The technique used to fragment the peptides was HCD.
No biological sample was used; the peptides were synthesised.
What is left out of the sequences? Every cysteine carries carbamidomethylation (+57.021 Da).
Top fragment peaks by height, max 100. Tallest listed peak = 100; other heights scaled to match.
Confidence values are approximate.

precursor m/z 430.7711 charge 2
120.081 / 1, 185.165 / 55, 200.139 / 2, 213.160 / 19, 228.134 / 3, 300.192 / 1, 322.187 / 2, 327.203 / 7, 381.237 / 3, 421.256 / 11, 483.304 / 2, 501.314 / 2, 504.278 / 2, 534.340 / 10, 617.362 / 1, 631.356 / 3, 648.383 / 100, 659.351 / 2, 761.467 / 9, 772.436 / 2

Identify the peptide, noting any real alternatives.
VINIVRF
Confidence: confident
Close rivals: none found

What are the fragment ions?
- immonium F, 120.081
- a2, 185.165
- int(IN-CO), 200.139
- b2, 213.160
- int(IN), 228.134
- y2, 322.187
- b3, 327.203
- y6 2+, 381.237
- y3, 421.256
- int(NIVR), 483.304
- y4, 534.340
- y5-NH3, 631.356
- y5, 648.383
- y6, 761.467

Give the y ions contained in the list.
y2, y3, y4, y5 and y6.

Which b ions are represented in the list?
b2 and b3.